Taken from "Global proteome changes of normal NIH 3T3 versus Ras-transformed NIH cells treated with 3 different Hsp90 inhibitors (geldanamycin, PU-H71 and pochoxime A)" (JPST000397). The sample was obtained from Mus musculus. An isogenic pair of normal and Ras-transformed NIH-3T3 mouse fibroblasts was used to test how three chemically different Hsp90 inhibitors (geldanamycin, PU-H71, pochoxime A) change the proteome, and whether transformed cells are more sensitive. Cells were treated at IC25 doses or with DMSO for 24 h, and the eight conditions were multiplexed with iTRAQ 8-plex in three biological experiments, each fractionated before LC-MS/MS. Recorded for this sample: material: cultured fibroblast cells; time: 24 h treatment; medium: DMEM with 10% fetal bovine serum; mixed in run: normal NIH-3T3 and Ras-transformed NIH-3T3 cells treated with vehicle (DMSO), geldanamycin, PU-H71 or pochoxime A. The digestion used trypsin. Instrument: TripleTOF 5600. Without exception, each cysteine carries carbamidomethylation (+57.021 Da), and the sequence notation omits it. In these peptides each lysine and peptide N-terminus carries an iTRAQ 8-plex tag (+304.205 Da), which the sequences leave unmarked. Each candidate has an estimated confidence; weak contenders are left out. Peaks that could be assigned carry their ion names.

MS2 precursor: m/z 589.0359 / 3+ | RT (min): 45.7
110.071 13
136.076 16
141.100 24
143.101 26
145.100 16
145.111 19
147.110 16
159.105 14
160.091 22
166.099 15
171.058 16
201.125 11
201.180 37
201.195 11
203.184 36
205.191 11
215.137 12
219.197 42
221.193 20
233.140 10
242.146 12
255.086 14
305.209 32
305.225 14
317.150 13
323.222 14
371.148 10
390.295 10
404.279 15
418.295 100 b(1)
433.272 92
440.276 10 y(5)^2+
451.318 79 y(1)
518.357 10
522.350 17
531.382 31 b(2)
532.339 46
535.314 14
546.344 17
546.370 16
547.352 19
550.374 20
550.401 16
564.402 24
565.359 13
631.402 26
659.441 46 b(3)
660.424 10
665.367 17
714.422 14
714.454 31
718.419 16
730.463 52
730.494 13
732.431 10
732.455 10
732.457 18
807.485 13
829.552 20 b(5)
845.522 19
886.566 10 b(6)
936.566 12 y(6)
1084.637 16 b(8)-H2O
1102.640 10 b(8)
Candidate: LIQAVGESLVK
Confidence: 0.98
Close rivals: none found
Calculated mass: 1764.0970 Da
Backbone bonds with an ion: 7 of 10
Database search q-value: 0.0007
Source protein: GRIP and coiled-coil domain-containing protein 2 (Gcc2, Q8CHG3)
Organism: Mus musculus
Neutral mass: 1764.086 Da
Stretches of unproven order: A4-V5, E7-S8, L9-V10